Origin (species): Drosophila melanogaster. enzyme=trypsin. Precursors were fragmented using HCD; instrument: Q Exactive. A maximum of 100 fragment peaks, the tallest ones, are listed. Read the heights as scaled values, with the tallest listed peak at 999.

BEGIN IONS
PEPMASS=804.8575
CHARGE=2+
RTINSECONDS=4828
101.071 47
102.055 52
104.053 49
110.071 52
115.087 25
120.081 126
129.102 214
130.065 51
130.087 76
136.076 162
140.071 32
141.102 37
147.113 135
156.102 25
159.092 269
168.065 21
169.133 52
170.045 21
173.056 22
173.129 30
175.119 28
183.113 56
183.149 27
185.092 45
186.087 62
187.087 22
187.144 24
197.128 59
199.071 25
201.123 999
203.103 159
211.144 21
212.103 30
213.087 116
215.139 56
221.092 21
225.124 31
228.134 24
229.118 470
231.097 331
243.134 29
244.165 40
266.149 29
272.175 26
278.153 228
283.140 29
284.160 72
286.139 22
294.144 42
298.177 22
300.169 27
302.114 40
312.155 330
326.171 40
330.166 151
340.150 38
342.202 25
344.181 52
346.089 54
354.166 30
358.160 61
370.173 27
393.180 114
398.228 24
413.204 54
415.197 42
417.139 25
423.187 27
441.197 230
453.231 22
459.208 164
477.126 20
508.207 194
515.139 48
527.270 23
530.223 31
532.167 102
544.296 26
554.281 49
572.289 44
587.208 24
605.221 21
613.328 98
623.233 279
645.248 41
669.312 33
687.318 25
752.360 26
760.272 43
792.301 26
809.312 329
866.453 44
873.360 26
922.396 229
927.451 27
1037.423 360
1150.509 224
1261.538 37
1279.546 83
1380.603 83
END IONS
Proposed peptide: DLTELDLWDDDMK
Confidence in the match: high
Not ruled out: -
Modifications: none
Theoretical neutral mass: 1607.7025 Da
Bonds covered: 11 of 12
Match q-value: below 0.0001
Residues whose order the peaks leave open: D1-L2
Marked peaks: {"201.12": "a2", "229.12": "b2", "1037.42": "y8", "231.10": "int(TE)", "312.16": "b3-H2O", "809.31": "y6", "623.23": "y5", "159.09": "immonium W", "441.20": "b4-H2O", "922.40": "y7", "278.15": "y2", "1150.51": "y9", "129.10": "y1-H2O", "508.21": "y4", "459.21": "b4", "203.10": "int(TE-CO)", "330.17": "b3", "147.11": "y1", "213.09": "int(TE-H2O)", "393.18": "y3", "532.17": "int(WDDD)", "1279.55": "y10", "1380.60": "y11", "130.09": "y1-NH3", "358.16": "int(ELD)", "197.13": "int(LT-H2O)", "215.14": "int(LT)", "346.09": "int(DDD)", "102.06": "immonium E", "344.18": "int(LTE)", "104.05": "immonium M", "554.28": "b5-H2O", "572.29": "b5", "415.20": "int(DLW)", "326.17": "int(LTE-H2O)", "302.11": "int(WD)", "340.15": "int(ELD-H2O)", "1261.54": "y10-H2O", "669.31": "b6-H2O", "225.12": "int(EL-H2O)", "530.22": "int(DLWD)", "243.13": "int(EL)", "300.17": "int(LW)", "272.18": "int(LW-CO)", "544.30": "a5", "342.20": "int(LDL)", "417.14": "int(WDD)", "687.32": "b6", "187.14": "int(LT-CO)", "605.22": "y5-H2O", "477.13": "int(DDDM)"}